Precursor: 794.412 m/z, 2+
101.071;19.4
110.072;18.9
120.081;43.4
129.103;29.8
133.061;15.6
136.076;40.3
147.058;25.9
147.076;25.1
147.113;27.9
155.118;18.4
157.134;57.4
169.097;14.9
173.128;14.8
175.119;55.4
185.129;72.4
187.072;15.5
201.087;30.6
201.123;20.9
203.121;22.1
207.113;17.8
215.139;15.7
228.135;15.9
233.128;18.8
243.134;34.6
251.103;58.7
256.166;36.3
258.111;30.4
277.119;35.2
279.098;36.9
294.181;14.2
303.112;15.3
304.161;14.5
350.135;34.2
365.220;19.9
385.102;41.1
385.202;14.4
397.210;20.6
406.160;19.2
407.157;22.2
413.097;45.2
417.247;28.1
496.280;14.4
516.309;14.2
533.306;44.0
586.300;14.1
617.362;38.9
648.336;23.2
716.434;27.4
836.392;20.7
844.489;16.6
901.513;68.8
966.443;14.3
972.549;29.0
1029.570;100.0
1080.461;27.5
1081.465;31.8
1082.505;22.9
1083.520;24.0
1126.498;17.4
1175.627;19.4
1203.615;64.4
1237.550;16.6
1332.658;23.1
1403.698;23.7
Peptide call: AIAEC[+71.0371]GAGQVTVLER (0.99)
Modified residues: propionamide on C5; Chemical formula: C66H114N20O23S; Bond coverage: 12 of 14
Assigned peaks:
mz,ion
101.071,imm Q
157.134,a2
175.119,y1
185.129,b2
256.166,b3
303.112,internal-C[+71.0371]GA
304.161,y2
417.247,y3
617.362,y5
716.434,y6
844.489,y7
901.513,y8
972.549,y9
1029.570,y10
1203.615,y11
1332.658,y12
1403.698,y13

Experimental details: Digest: trypsin. Source instrument: Q Exactive.